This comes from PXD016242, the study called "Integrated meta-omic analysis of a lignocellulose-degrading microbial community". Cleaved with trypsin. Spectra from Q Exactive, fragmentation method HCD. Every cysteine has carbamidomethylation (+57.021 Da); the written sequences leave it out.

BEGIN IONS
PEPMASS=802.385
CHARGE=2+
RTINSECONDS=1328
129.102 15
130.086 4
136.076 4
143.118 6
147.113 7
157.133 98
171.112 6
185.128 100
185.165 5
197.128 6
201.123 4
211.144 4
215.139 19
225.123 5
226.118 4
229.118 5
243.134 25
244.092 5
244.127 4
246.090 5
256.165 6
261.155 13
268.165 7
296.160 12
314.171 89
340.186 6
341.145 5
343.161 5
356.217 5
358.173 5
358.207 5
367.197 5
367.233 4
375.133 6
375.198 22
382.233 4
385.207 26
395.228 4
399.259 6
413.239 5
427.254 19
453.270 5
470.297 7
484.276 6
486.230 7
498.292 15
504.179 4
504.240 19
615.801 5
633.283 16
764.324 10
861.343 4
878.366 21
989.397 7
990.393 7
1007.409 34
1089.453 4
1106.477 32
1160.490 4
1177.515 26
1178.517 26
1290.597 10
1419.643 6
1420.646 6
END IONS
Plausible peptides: {"AIELAVENMEENNK": 0.99}
Molecular formula: C66H110N18O26S; Theoretical neutral mass: 1602.7559 Da; Cleavages seen: 12 of 13; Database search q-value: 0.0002; Organism: Acetivibrio thermocellus
Identified fragments: y1 at 147.113, y2 at 261.155, y3 at 375.198, y4 at 504.240, y5 at 633.283, y6 at 764.324, y7 at 878.366, y8 at 1007.409, y9 at 1106.477, y10 at 1177.515, y11 at 1290.597, y12 at 1419.643, b2 at 185.128, b3 at 314.171, b4 at 427.254, b5 at 498.292, y1-18 at 129.102, y1-17 at 130.086, y2-17 at 244.127, y3-17 at 358.173, y4-18 at 486.230, y7-17 at 861.343, y8-18 at 989.397, y9-17 at 1089.453, y10-17 at 1160.490, b3-18 at 296.160, a2 at 157.133, a4 at 399.259, a5 at 470.297, int(AV-28) at 143.118, int(AV) at 171.112, int(VE-28) at 201.123, int(IE-28) at 215.139, int(IE-18) at 225.123, int(VE) at 229.118, int(IE) at 243.134, int(EN) at 244.092, int(NM) at 246.090, int(VEN) at 343.161, int(IEL) at 356.217, int(ENM) at 375.133, int(ELAV) at 413.239, int(ENME) at 504.179, y8-18 isotope at 990.393, y10 isotope at 1178.517, y12 isotope at 1420.646